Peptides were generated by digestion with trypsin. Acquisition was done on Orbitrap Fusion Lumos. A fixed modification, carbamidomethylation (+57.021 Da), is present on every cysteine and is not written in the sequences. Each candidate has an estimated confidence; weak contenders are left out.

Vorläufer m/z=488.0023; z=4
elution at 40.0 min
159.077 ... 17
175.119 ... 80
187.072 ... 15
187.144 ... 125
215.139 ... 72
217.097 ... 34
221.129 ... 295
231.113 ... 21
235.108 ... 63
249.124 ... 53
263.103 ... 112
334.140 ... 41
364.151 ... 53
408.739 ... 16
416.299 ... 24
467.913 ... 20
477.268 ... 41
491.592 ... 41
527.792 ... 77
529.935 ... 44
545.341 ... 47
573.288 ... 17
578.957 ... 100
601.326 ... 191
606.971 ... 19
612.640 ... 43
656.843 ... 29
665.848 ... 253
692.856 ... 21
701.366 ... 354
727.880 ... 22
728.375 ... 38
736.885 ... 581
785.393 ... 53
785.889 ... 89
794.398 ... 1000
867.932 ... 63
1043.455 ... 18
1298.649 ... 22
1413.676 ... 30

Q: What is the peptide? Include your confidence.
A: ITFDAAEFTHRDELKR (prob. 0.99)

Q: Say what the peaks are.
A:
175.12 → y1
416.30 → y3
545.34 → y4
408.74 → y6 2+
477.27 → y7 2+
527.79 → y8 2+
601.33 → y9 2+
665.85 → y10 2+
701.37 → y11 2+
467.91 → y11 3+
736.89 → y12 2+
491.59 → y12 3+
794.40 → y13 2+
529.94 → y13 3+
867.93 → y14 2+
578.96 → y14 3+
612.64 → y15 3+
215.14 → b2
656.84 → y10-H2O 2+
692.86 → y11-NH3 2+
727.88 → y12-H2O 2+
728.38 → y12-NH3 2+
785.39 → y13-H2O 2+
785.89 → y13-NH3 2+
187.14 → a2
159.08 → int(DA-CO)
187.07 → int(DA)
221.13 → int(TF-CO)
231.11 → int(TF-H2O)
235.11 → int(FD-CO)
249.12 → int(TF)
263.10 → int(FD)
334.14 → int(FDA)
364.15 → int(TFD)

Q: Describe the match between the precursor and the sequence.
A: The expected m/z is 488.0023, making the error -0.1 ppm.

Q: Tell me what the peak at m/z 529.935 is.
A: m/z 529.935 is labelled y13 3+, which refers to the last 13 residues (DAAEFTHRDELKR), charge 3+.

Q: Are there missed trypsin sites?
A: Yes, 2; the enzyme did not cut after R11 and K15.